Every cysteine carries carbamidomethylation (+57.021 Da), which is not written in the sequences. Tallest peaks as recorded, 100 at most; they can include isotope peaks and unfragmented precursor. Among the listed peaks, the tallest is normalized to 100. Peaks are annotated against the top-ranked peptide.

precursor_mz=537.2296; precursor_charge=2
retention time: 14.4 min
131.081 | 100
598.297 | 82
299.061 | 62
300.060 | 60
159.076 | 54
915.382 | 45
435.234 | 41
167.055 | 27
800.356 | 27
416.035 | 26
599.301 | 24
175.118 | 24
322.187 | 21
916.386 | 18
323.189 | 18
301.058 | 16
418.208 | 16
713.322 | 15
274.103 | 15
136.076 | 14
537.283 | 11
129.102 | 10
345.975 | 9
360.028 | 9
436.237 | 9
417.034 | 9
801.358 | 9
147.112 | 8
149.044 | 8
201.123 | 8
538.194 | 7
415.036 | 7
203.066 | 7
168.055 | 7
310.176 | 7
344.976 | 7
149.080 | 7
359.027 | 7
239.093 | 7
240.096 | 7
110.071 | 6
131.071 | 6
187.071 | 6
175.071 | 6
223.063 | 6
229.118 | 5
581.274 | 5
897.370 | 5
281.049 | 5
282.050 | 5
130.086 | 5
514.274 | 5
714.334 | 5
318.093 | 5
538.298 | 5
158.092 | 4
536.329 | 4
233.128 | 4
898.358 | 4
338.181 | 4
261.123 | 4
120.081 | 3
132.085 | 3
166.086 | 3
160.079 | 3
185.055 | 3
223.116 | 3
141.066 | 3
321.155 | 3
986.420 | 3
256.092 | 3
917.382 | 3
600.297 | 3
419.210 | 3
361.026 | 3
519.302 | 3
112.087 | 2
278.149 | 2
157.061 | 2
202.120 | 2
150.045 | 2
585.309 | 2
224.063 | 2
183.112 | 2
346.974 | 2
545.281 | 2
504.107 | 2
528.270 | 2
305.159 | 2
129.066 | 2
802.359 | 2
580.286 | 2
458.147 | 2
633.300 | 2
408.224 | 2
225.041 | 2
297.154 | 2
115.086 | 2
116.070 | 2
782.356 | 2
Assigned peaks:
112.087,R-NH3 immonium
131.081,a2
132.085,a2 M+1
136.076,Y immonium
141.066,b2-H2O
158.092,y1-NH3
159.076,b2
160.079,b2 M+1
175.071,internal DS-CO
175.118,y1
185.055,internal DS-H2O
187.071,internal AD
203.066,internal DS
233.128,internal YP-CO
256.092,b3-H2O
261.123,internal YP
274.103,b3
318.093,internal DSD
321.155,y2-NH3
338.181,y2
418.208,y3-NH3
419.210,y3-NH3 M+1
435.234,y3
436.237,y3 M+1
458.147,b5-H2O
580.286,y4-H2O
581.274,y4-NH3
598.297,y4
599.301,y4 M+1
713.322,y5
800.356,y6
801.358,y6 M+1
802.359,y6 M+2
897.370,y7-H2O
898.358,y7-NH3
915.382,y7
916.386,y7 M+1
917.382,y7 M+2
986.420,y8
Best candidate: SADSDYPYR
Confidence in the match: near certain
Mods: none; Theoretical neutral mass: 1072.4462 Da; Error: -1.4 ppm; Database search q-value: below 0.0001

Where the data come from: Proteins were subjected to digestion with trypsin. Spectra were recorded on Q Exactive using HCD fragmentation.